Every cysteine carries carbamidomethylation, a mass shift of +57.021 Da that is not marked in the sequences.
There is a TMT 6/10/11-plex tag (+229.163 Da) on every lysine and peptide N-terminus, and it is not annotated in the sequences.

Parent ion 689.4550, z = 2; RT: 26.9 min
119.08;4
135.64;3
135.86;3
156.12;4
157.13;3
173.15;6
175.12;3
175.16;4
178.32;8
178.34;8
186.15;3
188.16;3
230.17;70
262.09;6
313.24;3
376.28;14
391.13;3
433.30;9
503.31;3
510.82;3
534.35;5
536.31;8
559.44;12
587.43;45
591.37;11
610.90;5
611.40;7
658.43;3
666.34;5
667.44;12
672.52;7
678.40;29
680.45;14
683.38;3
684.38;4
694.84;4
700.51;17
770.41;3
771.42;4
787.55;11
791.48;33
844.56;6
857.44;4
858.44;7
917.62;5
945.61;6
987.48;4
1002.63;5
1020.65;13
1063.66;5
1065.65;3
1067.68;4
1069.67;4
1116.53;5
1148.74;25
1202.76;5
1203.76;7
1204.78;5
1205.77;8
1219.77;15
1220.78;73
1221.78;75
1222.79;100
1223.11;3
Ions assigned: [(376.28, "y1"), (433.30, "y2"), (534.35, "y3"), (591.37, "y4"), (678.40, "y5"), (791.48, "y6"), (587.43, "b1"), (700.51, "b2"), (787.55, "b3"), (844.56, "b4"), (945.61, "b5"), (1002.63, "b6"), (559.44, "a1"), (672.52, "a2"), (917.62, "a5"), (680.45, "p-H2O^2"), (230.17, "cleaved tag")]
Call: KISGTGK (confident)
PTMs: only the fixed ones | Bond coverage: 6 of 6 | Source protein: Nucleolar protein 58 (NOP58, Q9Y2X3) | Neutral mass: 1376.895 Da

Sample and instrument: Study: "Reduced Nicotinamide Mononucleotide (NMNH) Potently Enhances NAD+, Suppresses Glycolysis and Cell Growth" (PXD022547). Organism: Homo sapiens. Conditions of this sample: material: cultured cells. Protein cleavage by trypsin. Peptides were fragmented with HCD and the spectra were recorded on Orbitrap Fusion Lumos.